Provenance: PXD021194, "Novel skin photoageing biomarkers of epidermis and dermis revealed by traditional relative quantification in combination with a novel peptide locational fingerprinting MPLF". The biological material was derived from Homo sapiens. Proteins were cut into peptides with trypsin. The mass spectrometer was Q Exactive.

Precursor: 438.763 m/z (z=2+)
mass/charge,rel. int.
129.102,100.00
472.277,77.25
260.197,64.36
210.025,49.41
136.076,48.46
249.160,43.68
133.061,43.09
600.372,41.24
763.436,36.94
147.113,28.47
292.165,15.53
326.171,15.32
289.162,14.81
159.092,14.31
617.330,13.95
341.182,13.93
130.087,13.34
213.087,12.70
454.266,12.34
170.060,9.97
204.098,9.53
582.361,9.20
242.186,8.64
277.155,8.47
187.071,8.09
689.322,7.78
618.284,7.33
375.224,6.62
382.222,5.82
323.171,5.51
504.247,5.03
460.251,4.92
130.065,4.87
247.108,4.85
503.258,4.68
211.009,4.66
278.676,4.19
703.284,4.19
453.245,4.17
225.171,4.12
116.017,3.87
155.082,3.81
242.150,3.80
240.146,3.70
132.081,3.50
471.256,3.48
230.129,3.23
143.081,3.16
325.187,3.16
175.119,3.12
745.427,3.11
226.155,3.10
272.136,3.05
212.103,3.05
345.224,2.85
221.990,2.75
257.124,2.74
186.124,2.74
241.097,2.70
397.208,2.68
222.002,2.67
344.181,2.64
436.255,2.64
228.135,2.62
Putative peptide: LPPPPDIK [85%]
Mods: none
Calculated monoisotopic mass: 875.5117 Da
Share of listed intensity explained: 47%
Cleavages seen: 5 of 7
Precursor neutral mass: 875.511 Da
Order taken from the database: none
Peak identities: 129.102: y1-H2O+ | 472.277: y4+ | 260.197: y2+ | 763.436: y7+ | 147.113: y1+ | 292.165: PPP internal | 326.171: PDI internal | 617.330: b6+ | 130.087: y1-NH3+ | 454.266: y4-H2O+ | 242.186: y2-H2O+ | 375.224: y3+ | 382.222: y7++ | 504.247: PPPPD internal | 745.427: y7-H2O+